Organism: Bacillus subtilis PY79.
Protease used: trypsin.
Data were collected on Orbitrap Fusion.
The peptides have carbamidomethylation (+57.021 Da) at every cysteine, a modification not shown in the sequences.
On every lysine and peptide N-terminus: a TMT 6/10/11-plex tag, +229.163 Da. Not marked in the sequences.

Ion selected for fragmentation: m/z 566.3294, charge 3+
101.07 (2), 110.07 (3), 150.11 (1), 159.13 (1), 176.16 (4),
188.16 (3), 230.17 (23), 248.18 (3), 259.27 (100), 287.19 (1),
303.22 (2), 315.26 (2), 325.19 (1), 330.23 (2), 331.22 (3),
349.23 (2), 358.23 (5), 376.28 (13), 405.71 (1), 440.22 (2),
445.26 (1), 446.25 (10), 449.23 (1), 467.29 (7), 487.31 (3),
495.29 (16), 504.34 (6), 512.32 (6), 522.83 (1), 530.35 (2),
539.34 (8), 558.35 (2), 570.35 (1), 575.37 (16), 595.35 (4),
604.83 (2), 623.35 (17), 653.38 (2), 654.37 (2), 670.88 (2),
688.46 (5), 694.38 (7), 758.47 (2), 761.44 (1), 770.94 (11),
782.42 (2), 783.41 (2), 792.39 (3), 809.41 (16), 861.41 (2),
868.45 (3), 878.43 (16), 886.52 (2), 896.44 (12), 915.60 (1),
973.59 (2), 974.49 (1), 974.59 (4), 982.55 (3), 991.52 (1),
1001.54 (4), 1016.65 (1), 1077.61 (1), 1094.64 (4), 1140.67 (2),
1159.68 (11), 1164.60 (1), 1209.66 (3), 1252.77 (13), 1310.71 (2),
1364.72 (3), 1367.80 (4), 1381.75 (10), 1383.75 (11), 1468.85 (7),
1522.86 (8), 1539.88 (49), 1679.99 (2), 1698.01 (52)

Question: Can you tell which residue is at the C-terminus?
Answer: The residue is lysine (K).

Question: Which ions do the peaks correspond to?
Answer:
ion	m/z
immonium Q	101.07
immonium H	110.07
tag ion	230.17
b1	287.19
a2	330.23
b2	358.23
y1	376.28
a3	467.29
y2-NH3	487.31
b3	495.29
y2	504.34
y3-NH3	558.35
y3	575.37
a4	595.35
b4	623.35
y4	688.46
b5	694.38
b6-NH3	792.39
b6	809.41
a7	868.45
b7-H2O	878.43
b7	896.44
b8-H2O	991.52

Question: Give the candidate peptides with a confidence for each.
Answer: GAHQADSLIAQK (near certain)

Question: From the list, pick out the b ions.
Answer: b1, b2, b3, b4, b5, b6 and b7.

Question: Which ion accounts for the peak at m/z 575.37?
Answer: The signal at m/z 575.37 corresponds to y3, namely the last 3 residues (AQK), charge 1+.

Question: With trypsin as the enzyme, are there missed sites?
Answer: The peptide contains none.

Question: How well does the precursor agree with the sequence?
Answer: Calc. m/z 566.3297, error -0.6 ppm.